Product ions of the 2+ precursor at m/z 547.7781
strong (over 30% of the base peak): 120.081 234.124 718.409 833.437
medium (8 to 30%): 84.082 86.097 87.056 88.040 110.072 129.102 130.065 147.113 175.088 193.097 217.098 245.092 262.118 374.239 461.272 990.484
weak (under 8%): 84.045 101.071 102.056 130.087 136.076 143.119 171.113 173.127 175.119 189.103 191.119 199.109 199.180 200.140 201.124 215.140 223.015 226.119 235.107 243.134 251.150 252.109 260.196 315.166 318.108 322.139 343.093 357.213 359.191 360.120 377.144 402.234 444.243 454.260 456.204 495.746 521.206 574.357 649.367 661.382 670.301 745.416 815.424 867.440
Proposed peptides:
1. NFDGSLSNLK [0.99]
Monoisotopic mass: 1093.5404 Da
Share of listed intensity explained: 71%
Cleavages seen: 8 of 9
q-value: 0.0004
Observed mass: 1093.542 Da
Peak labels: 84.08 = Imm-K-NH3 | 86.10 = Imm-L/I | 87.06 = a1 | 88.04 = Imm-D | 120.08 = Imm-F | 129.10 = y1-H2O | 130.09 = y1-NH3 | 147.11 = y1 | 173.13 = int(SL-CO) | 201.12 = int(SL) | 234.12 = a2 | 245.09 = b2-NH3 | 260.20 = y2 | 262.12 = b2 | 315.17 = int(LSN) | 357.21 = y3-NH3 | 360.12 = b3-NH3 | 374.24 = y3 | 377.14 = b3 | 444.24 = y4-NH3 | 461.27 = y4 | 574.36 = y5 | 661.38 = y6 | 718.41 = y7 | 815.42 = y8-H2O | 833.44 = y8

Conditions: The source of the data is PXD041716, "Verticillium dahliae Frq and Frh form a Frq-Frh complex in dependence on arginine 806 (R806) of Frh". Sample origin: Verticillium dahliae JR2. Experimental condition: strain: JR2; material: mycelium; medium: simulated xylem medium; time: 2 days; extract: GFP pull-down eluate. Digestion: trypsin. Instrument = Q Exactive HF. Charge deconvolution was applied to those fragments whose charge was readable.